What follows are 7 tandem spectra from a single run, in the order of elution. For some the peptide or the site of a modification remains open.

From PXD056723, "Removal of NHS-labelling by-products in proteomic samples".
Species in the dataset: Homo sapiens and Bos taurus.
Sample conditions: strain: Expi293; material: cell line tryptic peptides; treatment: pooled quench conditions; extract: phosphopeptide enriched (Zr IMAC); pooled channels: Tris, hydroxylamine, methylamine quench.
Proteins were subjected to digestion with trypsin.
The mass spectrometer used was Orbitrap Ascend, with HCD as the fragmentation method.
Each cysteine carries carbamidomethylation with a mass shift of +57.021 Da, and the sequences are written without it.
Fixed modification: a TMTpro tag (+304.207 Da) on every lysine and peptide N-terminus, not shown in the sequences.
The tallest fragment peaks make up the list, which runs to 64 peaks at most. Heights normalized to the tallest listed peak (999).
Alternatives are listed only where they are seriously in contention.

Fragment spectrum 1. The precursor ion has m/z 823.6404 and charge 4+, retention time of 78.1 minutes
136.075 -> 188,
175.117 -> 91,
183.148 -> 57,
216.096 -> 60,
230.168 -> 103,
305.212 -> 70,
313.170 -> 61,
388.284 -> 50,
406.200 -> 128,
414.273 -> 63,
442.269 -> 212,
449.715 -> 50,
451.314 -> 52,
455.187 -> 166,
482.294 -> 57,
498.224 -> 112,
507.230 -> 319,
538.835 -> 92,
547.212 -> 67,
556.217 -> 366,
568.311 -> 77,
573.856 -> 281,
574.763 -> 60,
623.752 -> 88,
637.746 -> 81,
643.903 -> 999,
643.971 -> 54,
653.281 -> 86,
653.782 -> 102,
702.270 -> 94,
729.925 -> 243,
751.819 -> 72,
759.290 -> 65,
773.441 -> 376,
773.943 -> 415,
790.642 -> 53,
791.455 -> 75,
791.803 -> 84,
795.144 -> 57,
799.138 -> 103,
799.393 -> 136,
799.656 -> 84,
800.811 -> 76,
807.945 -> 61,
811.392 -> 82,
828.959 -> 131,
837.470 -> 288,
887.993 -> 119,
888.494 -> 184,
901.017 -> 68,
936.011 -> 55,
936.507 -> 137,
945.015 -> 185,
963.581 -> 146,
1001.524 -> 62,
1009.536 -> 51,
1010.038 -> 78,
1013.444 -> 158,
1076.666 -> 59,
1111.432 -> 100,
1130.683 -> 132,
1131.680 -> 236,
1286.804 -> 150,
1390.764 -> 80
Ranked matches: {"HGS(ph)GADSDYENTQSGDPLLGLEGKR": "confident"}
PTMs: phosphorylation on S3
Bond coverage: 13 of 24
Residues the ladder does not order: G2-D6, S7-D8, G15-D16, P17-L18, G20-K24
Peak assignments:
136.075 -> 188 <imm. Y>,
175.117 -> 91 <y1>,
183.148 -> 57 <unassigned>,
216.096 -> 60 <internal-NT>,
230.168 -> 103 <unassigned>,
305.212 -> 70 <whole tag>,
313.170 -> 61 <b4-H3PO4^2+>,
388.284 -> 50 <unassigned>,
406.200 -> 128 <b6-H3PO4^2+>,
414.273 -> 63 <a1>,
442.269 -> 212 <b1>,
449.715 -> 50 <b7-H3PO4^2+>,
451.314 -> 52 <unassigned>,
455.187 -> 166 <b6^2+>,
482.294 -> 57 <y6^2+>,
498.224 -> 112 <unassigned>,
507.230 -> 319 <b8-H3PO4^2+>,
538.835 -> 92 <y7^2+>,
547.212 -> 67 <b8-H2O^2+>,
556.217 -> 366 <b8^2+>,
568.311 -> 77 <b3-H3PO4>,
573.856 -> 281 <unassigned>,
574.763 -> 60 <unassigned>,
623.752 -> 88 <unassigned>,
637.746 -> 81 <b9^2+>,
643.903 -> 999 <y9^2+>,
643.971 -> 54 <unassigned>,
653.281 -> 86 <b10-H3PO4^2+>,
653.782 -> 102 <b10-H3PO4^2+ isotope>,
702.270 -> 94 <b10^2+>,
729.925 -> 243 <y11^2+>,
751.819 -> 72 <unassigned>,
759.290 -> 65 <b11^2+>,
773.441 -> 376 <y12^2+>,
773.943 -> 415 <y12^2+ isotope>,
790.642 -> 53 <unassigned>,
791.455 -> 75 <unassigned>,
791.803 -> 84 <unassigned>,
795.144 -> 57 <unassigned>,
799.138 -> 103 <unassigned>,
799.393 -> 136 <unassigned>,
799.656 -> 84 <unassigned>,
800.811 -> 76 <b12-H2O^2+>,
807.945 -> 61 <unassigned>,
811.392 -> 82 <b6-H3PO4>,
828.959 -> 131 <y13-NH3^2+>,
837.470 -> 288 <y13^2+>,
887.993 -> 119 <y14^2+>,
888.494 -> 184 <y14^2+ isotope>,
901.017 -> 68 <unassigned>,
936.011 -> 55 <y15-H2O^2+>,
936.507 -> 137 <y15-NH3^2+>,
945.015 -> 185 <y15^2+>,
963.581 -> 146 <y6>,
1001.524 -> 62 <unassigned>,
1009.536 -> 51 <y16^2+>,
1010.038 -> 78 <y16^2+ isotope>,
1013.444 -> 158 <b8-H3PO4>,
1076.666 -> 59 <y7>,
1111.432 -> 100 <b8>,
1130.683 -> 132 <unassigned>,
1131.680 -> 236 <unassigned>,
1286.804 -> 150 <y9>,
1390.764 -> 80 <unassigned>

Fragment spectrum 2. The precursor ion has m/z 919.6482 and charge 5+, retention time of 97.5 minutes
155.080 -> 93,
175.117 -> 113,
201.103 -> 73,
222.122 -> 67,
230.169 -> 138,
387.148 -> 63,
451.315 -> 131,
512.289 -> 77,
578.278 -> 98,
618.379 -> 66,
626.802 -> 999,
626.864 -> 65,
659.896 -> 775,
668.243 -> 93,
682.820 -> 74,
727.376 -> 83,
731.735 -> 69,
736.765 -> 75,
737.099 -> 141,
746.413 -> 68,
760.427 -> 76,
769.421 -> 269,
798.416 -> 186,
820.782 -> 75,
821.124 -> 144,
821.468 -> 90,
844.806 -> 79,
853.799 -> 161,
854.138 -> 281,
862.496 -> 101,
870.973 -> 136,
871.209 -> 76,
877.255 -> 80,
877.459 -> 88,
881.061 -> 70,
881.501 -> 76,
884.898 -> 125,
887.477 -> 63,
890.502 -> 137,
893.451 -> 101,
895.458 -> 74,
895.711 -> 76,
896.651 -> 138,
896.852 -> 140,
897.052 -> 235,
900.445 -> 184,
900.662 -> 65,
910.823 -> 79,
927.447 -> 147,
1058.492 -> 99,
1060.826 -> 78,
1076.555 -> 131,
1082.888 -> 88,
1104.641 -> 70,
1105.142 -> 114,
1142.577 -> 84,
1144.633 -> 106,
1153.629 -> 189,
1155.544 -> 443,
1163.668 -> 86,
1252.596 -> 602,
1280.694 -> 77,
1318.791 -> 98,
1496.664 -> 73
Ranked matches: {"NSPVTKT(ph)PPRDLPTIPGVTS(ph)PSSDEPPMEASQSHLR": "doubtful", "NSPVTKT(ph)PPRDLPTIPGVTSPSS(ph)DEPPMEASQSHLR": "doubtful", "NS(ph)PVTKTPPRDLPTIPGVTS(ph)PSSDEPPMEASQSHLR": "doubtful", "NS(ph)PVTKTPPRDLPTIPGVTSPSS(ph)DEPPMEASQSHLR": "doubtful"}
The peaks do not settle the modification site.
Peak assignments, assuming the first:
155.080 -> 93 <internal-PG>,
175.117 -> 113 <y1>,
201.103 -> 73 <unassigned>,
222.122 -> 67 <unassigned>,
230.169 -> 138 <unassigned>,
387.148 -> 63 <internal-PSSD>,
451.315 -> 131 <unassigned>,
512.289 -> 77 <y4>,
578.278 -> 98 <y10^2+>,
618.379 -> 66 <b6^2+>,
626.802 -> 999 <y11^2+>,
626.864 -> 65 <unassigned>,
659.896 -> 775 <b7-H3PO4^2+>,
668.243 -> 93 <unassigned>,
682.820 -> 74 <unassigned>,
727.376 -> 83 <y6>,
731.735 -> 69 <b14^3+>,
736.765 -> 75 <unassigned>,
737.099 -> 141 <unassigned>,
746.413 -> 68 <unassigned>,
760.427 -> 76 <unassigned>,
769.421 -> 269 <b15^3+>,
798.416 -> 186 <y7>,
820.782 -> 75 <b17^3+>,
821.124 -> 144 <b17^3+ isotope>,
821.468 -> 90 <unassigned>,
844.806 -> 79 <unassigned>,
853.799 -> 161 <b18^3+>,
854.138 -> 281 <b18^3+ isotope>,
862.496 -> 101 <unassigned>,
870.973 -> 136 <unassigned>,
871.209 -> 76 <unassigned>,
877.255 -> 80 <unassigned>,
877.459 -> 88 <unassigned>,
881.061 -> 70 <unassigned>,
881.501 -> 76 <unassigned>,
884.898 -> 125 <unassigned>,
887.477 -> 63 <b19^3+>,
890.502 -> 137 <unassigned>,
893.451 -> 101 <unassigned>,
895.458 -> 74 <unassigned>,
895.711 -> 76 <unassigned>,
896.651 -> 138 <unassigned>,
896.852 -> 140 <unassigned>,
897.052 -> 235 <unassigned>,
900.445 -> 184 <unassigned>,
900.662 -> 65 <unassigned>,
910.823 -> 79 <unassigned>,
927.447 -> 147 <y8>,
1058.492 -> 99 <y9>,
1060.826 -> 78 <unassigned>,
1076.555 -> 131 <unassigned>,
1082.888 -> 88 <unassigned>,
1104.641 -> 70 <b15-H3PO4^2+>,
1105.142 -> 114 <b15-H3PO4^2+ isotope>,
1142.577 -> 84 <unassigned>,
1144.633 -> 106 <b15-H2O^2+>,
1153.629 -> 189 <b15^2+>,
1155.544 -> 443 <y10>,
1163.668 -> 86 <unassigned>,
1252.596 -> 602 <y11>,
1280.694 -> 77 <unassigned>,
1318.791 -> 98 <b7-H3PO4>,
1496.664 -> 73 <y13>

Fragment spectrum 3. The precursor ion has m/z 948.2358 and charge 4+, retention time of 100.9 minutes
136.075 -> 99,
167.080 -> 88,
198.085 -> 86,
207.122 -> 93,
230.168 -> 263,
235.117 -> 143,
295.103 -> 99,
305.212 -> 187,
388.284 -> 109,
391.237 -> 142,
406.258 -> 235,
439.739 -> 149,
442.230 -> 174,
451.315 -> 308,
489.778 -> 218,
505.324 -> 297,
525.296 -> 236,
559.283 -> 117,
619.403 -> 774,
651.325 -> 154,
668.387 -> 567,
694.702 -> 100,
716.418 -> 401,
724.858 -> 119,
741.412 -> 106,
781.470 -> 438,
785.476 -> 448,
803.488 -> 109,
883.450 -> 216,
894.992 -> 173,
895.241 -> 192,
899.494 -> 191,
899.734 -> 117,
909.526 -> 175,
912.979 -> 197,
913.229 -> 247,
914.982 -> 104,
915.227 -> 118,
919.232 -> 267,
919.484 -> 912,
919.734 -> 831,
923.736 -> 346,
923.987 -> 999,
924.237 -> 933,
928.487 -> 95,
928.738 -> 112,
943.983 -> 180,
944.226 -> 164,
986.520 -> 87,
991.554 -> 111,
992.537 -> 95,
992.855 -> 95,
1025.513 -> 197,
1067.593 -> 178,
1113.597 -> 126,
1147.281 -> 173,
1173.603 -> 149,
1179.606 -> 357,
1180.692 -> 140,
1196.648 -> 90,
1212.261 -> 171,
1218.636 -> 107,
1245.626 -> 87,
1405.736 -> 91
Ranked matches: {"TVYLQS(ph)ALSSSTSAEKFPSPHPS(ph)PAK": "doubtful", "TVYLQSALSS(ph)STSAEKFPSPHPS(ph)PAK": "doubtful", "TVYLQSALSSS(ph)TSAEKFPSPHPS(ph)PAK": "doubtful", "TVYLQSALSSSTS(ph)AEKFPSPHPS(ph)PAK": "doubtful"}
The peaks do not settle the modification site.
Peak assignments, assuming the first:
136.075 -> 99 <imm. Y>,
167.080 -> 88 <unassigned>,
198.085 -> 86 <unassigned>,
207.122 -> 93 <unassigned>,
230.168 -> 263 <unassigned>,
235.117 -> 143 <unassigned>,
295.103 -> 99 <unassigned>,
305.212 -> 187 <whole tag>,
388.284 -> 109 <unassigned>,
391.237 -> 142 <unassigned>,
406.258 -> 235 <b1>,
439.739 -> 149 <unassigned>,
442.230 -> 174 <y5^2+>,
451.315 -> 308 <y1>,
489.778 -> 218 <unassigned>,
505.324 -> 297 <b2>,
525.296 -> 236 <unassigned>,
559.283 -> 117 <y7^2+>,
619.403 -> 774 <y3>,
651.325 -> 154 <y9^2+>,
668.387 -> 567 <b3>,
694.702 -> 100 <unassigned>,
716.418 -> 401 <unassigned>,
724.858 -> 119 <y10^2+>,
741.412 -> 106 <unassigned>,
781.470 -> 438 <b4>,
785.476 -> 448 <y5-H3PO4>,
803.488 -> 109 <unassigned>,
883.450 -> 216 <y5>,
894.992 -> 173 <unassigned>,
895.241 -> 192 <unassigned>,
899.494 -> 191 <unassigned>,
899.734 -> 117 <unassigned>,
909.526 -> 175 <b5>,
912.979 -> 197 <unassigned>,
913.229 -> 247 <unassigned>,
914.982 -> 104 <unassigned>,
915.227 -> 118 <unassigned>,
919.232 -> 267 <unassigned>,
919.484 -> 912 <unassigned>,
919.734 -> 831 <unassigned>,
923.736 -> 346 <precursor-H3PO4^4+>,
923.987 -> 999 <precursor-H3PO4^4+ isotope>,
924.237 -> 933 <precursor-H3PO4^4+ 2nd isotope>,
928.487 -> 95 <unassigned>,
928.738 -> 112 <unassigned>,
943.983 -> 180 <unassigned>,
944.226 -> 164 <unassigned>,
986.520 -> 87 <unassigned>,
991.554 -> 111 <unassigned>,
992.537 -> 95 <unassigned>,
992.855 -> 95 <unassigned>,
1025.513 -> 197 <unassigned>,
1067.593 -> 178 <unassigned>,
1113.597 -> 126 <unassigned>,
1147.281 -> 173 <unassigned>,
1173.603 -> 149 <unassigned>,
1179.606 -> 357 <unassigned>,
1180.692 -> 140 <unassigned>,
1196.648 -> 90 <unassigned>,
1212.261 -> 171 <unassigned>,
1218.636 -> 107 <unassigned>,
1245.626 -> 87 <unassigned>,
1405.736 -> 91 <unassigned>

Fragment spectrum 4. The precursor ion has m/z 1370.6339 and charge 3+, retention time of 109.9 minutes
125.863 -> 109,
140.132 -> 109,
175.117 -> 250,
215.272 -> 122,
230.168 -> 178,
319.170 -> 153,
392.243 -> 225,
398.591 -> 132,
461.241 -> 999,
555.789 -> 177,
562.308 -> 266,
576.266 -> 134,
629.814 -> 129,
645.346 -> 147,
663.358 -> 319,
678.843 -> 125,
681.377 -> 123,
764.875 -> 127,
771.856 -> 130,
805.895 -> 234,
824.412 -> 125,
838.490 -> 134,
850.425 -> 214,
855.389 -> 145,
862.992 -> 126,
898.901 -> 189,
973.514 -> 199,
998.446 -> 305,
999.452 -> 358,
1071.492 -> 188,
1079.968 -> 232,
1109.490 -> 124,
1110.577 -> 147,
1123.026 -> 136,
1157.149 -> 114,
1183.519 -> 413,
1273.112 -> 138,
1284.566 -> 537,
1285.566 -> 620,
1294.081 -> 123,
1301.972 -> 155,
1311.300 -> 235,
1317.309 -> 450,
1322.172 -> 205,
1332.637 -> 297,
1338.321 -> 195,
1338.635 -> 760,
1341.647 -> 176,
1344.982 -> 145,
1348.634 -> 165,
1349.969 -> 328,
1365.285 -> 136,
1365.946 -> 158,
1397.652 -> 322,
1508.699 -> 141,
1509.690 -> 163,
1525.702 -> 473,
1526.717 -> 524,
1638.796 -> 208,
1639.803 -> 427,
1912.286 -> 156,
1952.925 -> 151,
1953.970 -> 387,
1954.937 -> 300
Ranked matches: {"STST(ph)PNVHMVSTTAPM(ox)DSNLIQLTGQSFSTDAAGSR": "doubtful", "STS(ph)TPNVHMVSTTAPM(ox)DSNLIQLTGQSFSTDAAGSR": "doubtful", "ST(ph)STPNVHM(ox)VSTTAPMDSNLIQLTGQSFSTDAAGSR": "doubtful", "ST(ph)STPNVHMVSTTAPM(ox)DSNLIQLTGQSFSTDAAGSR": "doubtful"}
The peaks do not settle the modification site.
From protein: Serine/threonine-protein kinase A-Raf (ARAF, P10398)
Species: Homo sapiens
Peak assignments, assuming the first:
125.863 -> 109 <unassigned>,
140.132 -> 109 <unassigned>,
175.117 -> 250 <y1>,
215.272 -> 122 <unassigned>,
230.168 -> 178 <unassigned>,
319.170 -> 153 <y3>,
392.243 -> 225 <b1>,
398.591 -> 132 <unassigned>,
461.241 -> 999 <y5>,
555.789 -> 177 <b8-H3PO4^2+>,
562.308 -> 266 <b3-H2O>,
576.266 -> 134 <y6>,
629.814 -> 129 <unassigned>,
645.346 -> 147 <unassigned>,
663.358 -> 319 <b4-H3PO4>,
678.843 -> 125 <unassigned>,
681.377 -> 123 <unassigned>,
764.875 -> 127 <b12-H3PO4^2+>,
771.856 -> 130 <unassigned>,
805.895 -> 234 <unassigned>,
824.412 -> 125 <unassigned>,
838.490 -> 134 <unassigned>,
850.425 -> 214 <unassigned>,
855.389 -> 145 <b13-H2O^2+>,
862.992 -> 126 <unassigned>,
898.901 -> 189 <unassigned>,
973.514 -> 199 <b7-H3PO4>,
998.446 -> 305 <y10>,
999.452 -> 358 <y10 isotope>,
1071.492 -> 188 <b7>,
1079.968 -> 232 <unassigned>,
1109.490 -> 124 <unassigned>,
1110.577 -> 147 <b8-H3PO4>,
1123.026 -> 136 <unassigned>,
1157.149 -> 114 <unassigned>,
1183.519 -> 413 <y12>,
1273.112 -> 138 <unassigned>,
1284.566 -> 537 <y13>,
1285.566 -> 620 <y13 isotope>,
1294.081 -> 123 <unassigned>,
1301.972 -> 155 <unassigned>,
1311.300 -> 235 <unassigned>,
1317.309 -> 450 <unassigned>,
1322.172 -> 205 <unassigned>,
1332.637 -> 297 <unassigned>,
1338.321 -> 195 <unassigned>,
1338.635 -> 760 <unassigned>,
1341.647 -> 176 <unassigned>,
1344.982 -> 145 <unassigned>,
1348.634 -> 165 <unassigned>,
1349.969 -> 328 <unassigned>,
1365.285 -> 136 <unassigned>,
1365.946 -> 158 <unassigned>,
1397.652 -> 322 <y14>,
1508.699 -> 141 <y15-NH3>,
1509.690 -> 163 <y15-NH3 isotope>,
1525.702 -> 473 <b11>,
1526.717 -> 524 <b11 isotope>,
1638.796 -> 208 <y16>,
1639.803 -> 427 <unassigned>,
1912.286 -> 156 <unassigned>,
1952.925 -> 151 <y19>,
1953.970 -> 387 <unassigned>,
1954.937 -> 300 <unassigned>

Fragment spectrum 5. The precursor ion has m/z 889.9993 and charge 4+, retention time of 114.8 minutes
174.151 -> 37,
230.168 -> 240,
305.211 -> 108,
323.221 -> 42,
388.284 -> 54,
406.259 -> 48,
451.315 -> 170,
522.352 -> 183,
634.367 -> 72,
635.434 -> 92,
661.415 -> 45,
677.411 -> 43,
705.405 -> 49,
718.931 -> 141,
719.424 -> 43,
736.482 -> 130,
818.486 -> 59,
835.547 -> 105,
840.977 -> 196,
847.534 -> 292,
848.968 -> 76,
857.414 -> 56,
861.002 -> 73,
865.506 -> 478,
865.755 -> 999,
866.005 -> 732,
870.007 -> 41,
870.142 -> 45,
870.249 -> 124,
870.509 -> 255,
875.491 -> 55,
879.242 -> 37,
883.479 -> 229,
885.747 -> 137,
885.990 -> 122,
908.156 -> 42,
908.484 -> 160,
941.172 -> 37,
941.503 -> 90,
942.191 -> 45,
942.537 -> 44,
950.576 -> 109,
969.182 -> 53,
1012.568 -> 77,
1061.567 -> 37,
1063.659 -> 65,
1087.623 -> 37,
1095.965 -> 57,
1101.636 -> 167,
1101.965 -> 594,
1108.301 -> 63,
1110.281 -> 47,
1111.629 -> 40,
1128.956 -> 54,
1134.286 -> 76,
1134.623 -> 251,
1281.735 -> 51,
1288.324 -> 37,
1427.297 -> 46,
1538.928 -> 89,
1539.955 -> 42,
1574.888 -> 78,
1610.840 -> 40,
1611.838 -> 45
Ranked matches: {"TEVALAKDMES(ph)PTKLDVTLAK": "confident"}
PTMs: phosphorylation on S11
Bond coverage: 15 of 20
From protein: Microtubule-associated protein 4 (MAP4, P27816)
Species: Homo sapiens
Residues the ladder does not order: E2-V3, A6-K7, M9-E10, P12-K14
Peak assignments:
174.151 -> 37 <unassigned>,
230.168 -> 240 <unassigned>,
305.211 -> 108 <whole tag>,
323.221 -> 42 <unassigned>,
388.284 -> 54 <unassigned>,
406.259 -> 48 <b1>,
451.315 -> 170 <y1>,
522.352 -> 183 <y2>,
634.367 -> 72 <b3>,
635.434 -> 92 <y3>,
661.415 -> 45 <b7^2+>,
677.411 -> 43 <a4>,
705.405 -> 49 <b4>,
718.931 -> 141 <b8^2+>,
719.424 -> 43 <unassigned>,
736.482 -> 130 <y4>,
818.486 -> 59 <b5>,
835.547 -> 105 <y5>,
840.977 -> 196 <unassigned>,
847.534 -> 292 <y10^2+>,
848.968 -> 76 <b10^2+>,
857.414 -> 56 <unassigned>,
861.002 -> 73 <unassigned>,
865.506 -> 478 <precursor-H3PO4^4+>,
865.755 -> 999 <precursor-H3PO4^4+ isotope>,
866.005 -> 732 <precursor-H3PO4^4+ 2nd isotope>,
870.007 -> 41 <unassigned>,
870.142 -> 45 <unassigned>,
870.249 -> 124 <unassigned>,
870.509 -> 255 <unassigned>,
875.491 -> 55 <unassigned>,
879.242 -> 37 <unassigned>,
883.479 -> 229 <b11-H3PO4^2+>,
885.747 -> 137 <precursor-NH3^4+>,
885.990 -> 122 <precursor-NH3^4+ isotope>,
908.156 -> 42 <b16^3+>,
908.484 -> 160 <unassigned>,
941.172 -> 37 <b17^3+>,
941.503 -> 90 <b17^3+ isotope>,
942.191 -> 45 <unassigned>,
942.537 -> 44 <unassigned>,
950.576 -> 109 <y6>,
969.182 -> 53 <unassigned>,
1012.568 -> 77 <unassigned>,
1061.567 -> 37 <unassigned>,
1063.659 -> 65 <y7>,
1087.623 -> 37 <unassigned>,
1095.965 -> 57 <unassigned>,
1101.636 -> 167 <unassigned>,
1101.965 -> 594 <unassigned>,
1108.301 -> 63 <unassigned>,
1110.281 -> 47 <unassigned>,
1111.629 -> 40 <unassigned>,
1128.956 -> 54 <unassigned>,
1134.286 -> 76 <unassigned>,
1134.623 -> 251 <unassigned>,
1281.735 -> 51 <unassigned>,
1288.324 -> 37 <unassigned>,
1427.297 -> 46 <unassigned>,
1538.928 -> 89 <unassigned>,
1539.955 -> 42 <unassigned>,
1574.888 -> 78 <unassigned>,
1610.840 -> 40 <unassigned>,
1611.838 -> 45 <unassigned>

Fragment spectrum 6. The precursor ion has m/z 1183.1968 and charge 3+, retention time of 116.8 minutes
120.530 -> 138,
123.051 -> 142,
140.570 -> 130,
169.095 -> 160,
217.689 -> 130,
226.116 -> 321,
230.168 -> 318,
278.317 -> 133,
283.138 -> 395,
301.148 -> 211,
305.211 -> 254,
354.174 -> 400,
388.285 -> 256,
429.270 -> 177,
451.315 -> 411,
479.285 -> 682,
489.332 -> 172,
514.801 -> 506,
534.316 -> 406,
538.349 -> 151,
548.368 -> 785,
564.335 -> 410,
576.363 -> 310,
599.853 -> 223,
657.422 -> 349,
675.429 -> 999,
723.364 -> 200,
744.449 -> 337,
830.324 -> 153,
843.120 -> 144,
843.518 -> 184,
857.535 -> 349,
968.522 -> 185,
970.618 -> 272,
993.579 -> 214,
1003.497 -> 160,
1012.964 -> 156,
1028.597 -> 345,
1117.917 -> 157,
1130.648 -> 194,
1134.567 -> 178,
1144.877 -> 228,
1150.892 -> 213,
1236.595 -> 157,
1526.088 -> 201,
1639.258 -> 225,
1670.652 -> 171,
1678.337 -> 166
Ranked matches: {"SAAPLIICPMSGIDGFSGHVGNHGHSMETS(ph)P": "doubtful", "SAAPLIICPMSGIDGFSGHVGNHGHS(ph)METSP": "doubtful", "SAAPLIICPMS(ph)GIDGFSGHVGNHGHSMETSP": "doubtful", "SAAPLIICPMSGIDGFS(ph)GHVGNHGHSMETSP": "doubtful"}
The peaks do not settle the modification site.
Peak assignments, assuming the first:
120.530 -> 138 <unassigned>,
123.051 -> 142 <unassigned>,
140.570 -> 130 <unassigned>,
169.095 -> 160 <unassigned>,
217.689 -> 130 <unassigned>,
226.116 -> 321 <unassigned>,
230.168 -> 318 <unassigned>,
278.317 -> 133 <unassigned>,
283.138 -> 395 <unassigned>,
301.148 -> 211 <unassigned>,
305.211 -> 254 <whole tag>,
354.174 -> 400 <unassigned>,
388.285 -> 256 <unassigned>,
429.270 -> 177 <unassigned>,
451.315 -> 411 <unassigned>,
479.285 -> 682 <unassigned>,
489.332 -> 172 <unassigned>,
514.801 -> 506 <unassigned>,
534.316 -> 406 <b3>,
538.349 -> 151 <unassigned>,
548.368 -> 785 <unassigned>,
564.335 -> 410 <unassigned>,
576.363 -> 310 <unassigned>,
599.853 -> 223 <unassigned>,
657.422 -> 349 <unassigned>,
675.429 -> 999 <unassigned>,
723.364 -> 200 <unassigned>,
744.449 -> 337 <b5>,
830.324 -> 153 <unassigned>,
843.120 -> 144 <unassigned>,
843.518 -> 184 <unassigned>,
857.535 -> 349 <b6>,
968.522 -> 185 <unassigned>,
970.618 -> 272 <b7>,
993.579 -> 214 <unassigned>,
1003.497 -> 160 <unassigned>,
1012.964 -> 156 <unassigned>,
1028.597 -> 345 <unassigned>,
1117.917 -> 157 <unassigned>,
1130.648 -> 194 <b8>,
1134.567 -> 178 <unassigned>,
1144.877 -> 228 <unassigned>,
1150.892 -> 213 <unassigned>,
1236.595 -> 157 <unassigned>,
1526.088 -> 201 <unassigned>,
1639.258 -> 225 <unassigned>,
1670.652 -> 171 <unassigned>,
1678.337 -> 166 <unassigned>

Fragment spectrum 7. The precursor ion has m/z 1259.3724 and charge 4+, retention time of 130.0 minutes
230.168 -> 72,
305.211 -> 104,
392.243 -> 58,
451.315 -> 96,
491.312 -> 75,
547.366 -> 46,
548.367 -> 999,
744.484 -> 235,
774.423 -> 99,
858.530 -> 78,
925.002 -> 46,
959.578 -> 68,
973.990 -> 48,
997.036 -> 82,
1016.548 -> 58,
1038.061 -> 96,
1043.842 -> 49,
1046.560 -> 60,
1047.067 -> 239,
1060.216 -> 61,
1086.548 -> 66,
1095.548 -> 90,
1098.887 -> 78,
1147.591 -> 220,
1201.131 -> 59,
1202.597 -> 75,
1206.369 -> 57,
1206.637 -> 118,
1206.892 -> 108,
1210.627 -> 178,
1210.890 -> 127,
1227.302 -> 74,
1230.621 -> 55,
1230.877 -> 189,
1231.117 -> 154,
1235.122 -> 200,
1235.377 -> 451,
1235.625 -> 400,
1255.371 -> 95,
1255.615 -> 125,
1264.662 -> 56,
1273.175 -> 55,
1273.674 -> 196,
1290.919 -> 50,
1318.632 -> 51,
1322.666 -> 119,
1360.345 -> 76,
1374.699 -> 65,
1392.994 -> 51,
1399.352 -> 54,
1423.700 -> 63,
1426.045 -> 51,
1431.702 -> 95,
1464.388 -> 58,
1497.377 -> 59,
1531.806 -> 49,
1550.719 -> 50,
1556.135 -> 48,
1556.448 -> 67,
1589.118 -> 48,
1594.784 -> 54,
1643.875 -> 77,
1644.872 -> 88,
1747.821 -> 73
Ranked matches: {"SVVS(ph)DLEADDVKGSVPLSSS(ph)PPATHFPDETEITNPVPK": "tentative", "SVVS(ph)DLEADDVKGSVPLS(ph)SSPPATHFPDETEITNPVPK": "doubtful", "SVVS(ph)DLEADDVKGSVPLSS(ph)SPPATHFPDETEITNPVPK": "doubtful"}
The peaks do not settle the modification site.
From protein: DNA topoisomerase 2-alpha (TOP2A, P11388)
Species: Homo sapiens
Peak assignments, assuming the first:
230.168 -> 72 <unassigned>,
305.211 -> 104 <whole tag>,
392.243 -> 58 <b1>,
451.315 -> 96 <y1>,
491.312 -> 75 <b2>,
547.366 -> 46 <unassigned>,
548.367 -> 999 <y2>,
744.484 -> 235 <y4>,
774.423 -> 99 <b5-H3PO4>,
858.530 -> 78 <y5>,
925.002 -> 46 <b12-H3PO4^2+>,
959.578 -> 68 <y6>,
973.990 -> 48 <b12^2+>,
997.036 -> 82 <b14-H3PO4^2+>,
1016.548 -> 58 <b7-H3PO4>,
1038.061 -> 96 <unassigned>,
1043.842 -> 49 <unassigned>,
1046.560 -> 60 <b15-H3PO4^2+>,
1047.067 -> 239 <unassigned>,
1060.216 -> 61 <unassigned>,
1086.548 -> 66 <b15-H2O^2+>,
1095.548 -> 90 <b15^2+>,
1098.887 -> 78 <unassigned>,
1147.591 -> 220 <y18^2+>,
1201.131 -> 59 <unassigned>,
1202.597 -> 75 <b9-H3PO4>,
1206.369 -> 57 <unassigned>,
1206.637 -> 118 <unassigned>,
1206.892 -> 108 <unassigned>,
1210.627 -> 178 <unassigned>,
1210.890 -> 127 <unassigned>,
1227.302 -> 74 <unassigned>,
1230.621 -> 55 <unassigned>,
1230.877 -> 189 <unassigned>,
1231.117 -> 154 <y19^2+>,
1235.122 -> 200 <b18-H2O^2+>,
1235.377 -> 451 <unassigned>,
1235.625 -> 400 <b18-NH3^2+>,
1255.371 -> 95 <unassigned>,
1255.615 -> 125 <unassigned>,
1264.662 -> 56 <unassigned>,
1273.175 -> 55 <unassigned>,
1273.674 -> 196 <unassigned>,
1290.919 -> 50 <unassigned>,
1318.632 -> 51 <unassigned>,
1322.666 -> 119 <unassigned>,
1360.345 -> 76 <unassigned>,
1374.699 -> 65 <y22^2+>,
1392.994 -> 51 <b33^3+>,
1399.352 -> 54 <unassigned>,
1423.700 -> 63 <unassigned>,
1426.045 -> 51 <unassigned>,
1431.702 -> 95 <unassigned>,
1464.388 -> 58 <unassigned>,
1497.377 -> 59 <unassigned>,
1531.806 -> 49 <unassigned>,
1550.719 -> 50 <unassigned>,
1556.135 -> 48 <unassigned>,
1556.448 -> 67 <unassigned>,
1589.118 -> 48 <unassigned>,
1594.784 -> 54 <unassigned>,
1643.875 -> 77 <y12>,
1644.872 -> 88 <y12 isotope>,
1747.821 -> 73 <unassigned>